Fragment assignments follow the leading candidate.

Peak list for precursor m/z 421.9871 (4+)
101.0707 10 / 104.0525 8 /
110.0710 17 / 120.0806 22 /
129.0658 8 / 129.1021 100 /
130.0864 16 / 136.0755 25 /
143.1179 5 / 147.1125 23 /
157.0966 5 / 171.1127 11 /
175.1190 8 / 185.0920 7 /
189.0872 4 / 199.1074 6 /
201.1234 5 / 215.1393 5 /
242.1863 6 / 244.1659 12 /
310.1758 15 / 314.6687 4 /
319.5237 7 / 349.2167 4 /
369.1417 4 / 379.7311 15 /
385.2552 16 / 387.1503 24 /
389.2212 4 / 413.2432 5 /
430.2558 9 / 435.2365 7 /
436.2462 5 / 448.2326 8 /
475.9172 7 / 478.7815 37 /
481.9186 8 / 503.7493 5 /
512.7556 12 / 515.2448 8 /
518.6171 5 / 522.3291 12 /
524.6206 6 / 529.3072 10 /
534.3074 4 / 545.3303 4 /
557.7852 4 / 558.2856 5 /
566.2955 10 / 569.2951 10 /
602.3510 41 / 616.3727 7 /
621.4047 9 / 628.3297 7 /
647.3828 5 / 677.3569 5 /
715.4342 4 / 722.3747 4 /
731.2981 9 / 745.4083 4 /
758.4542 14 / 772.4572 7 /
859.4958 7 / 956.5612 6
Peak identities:
129.10  y1-H2O
478.78  y8^2+
136.08  Y immonium
387.15  int PSSD
147.11  y1
110.07  H immonium
130.09  y1-NH3
379.73  y6^2+
310.18  y2
758.45  y6
522.33  y4
529.31  y9^2+
430.26  y7^2+
481.92  y13^3+
628.33  b6
859.50  y7
435.24  int PTHV
319.52  y8^3+
524.62  y14^3+
242.19  b2
956.56  y8
647.38  int PTHVVL
534.31  int PTHVV
314.67  b6^2+
722.37  y13^2+
Candidate sequences:
1. LKPSSDTPTHVVLYK - high
Chemical formula: C77H125N19O23
Calculated mass: 1683.9196 Da
Bonds covered: 9 of 14

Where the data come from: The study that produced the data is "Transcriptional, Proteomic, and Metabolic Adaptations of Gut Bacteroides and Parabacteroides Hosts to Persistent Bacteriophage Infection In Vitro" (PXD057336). The sample was digested using trypsin. Measured on Orbitrap Exploris 480 (HCD).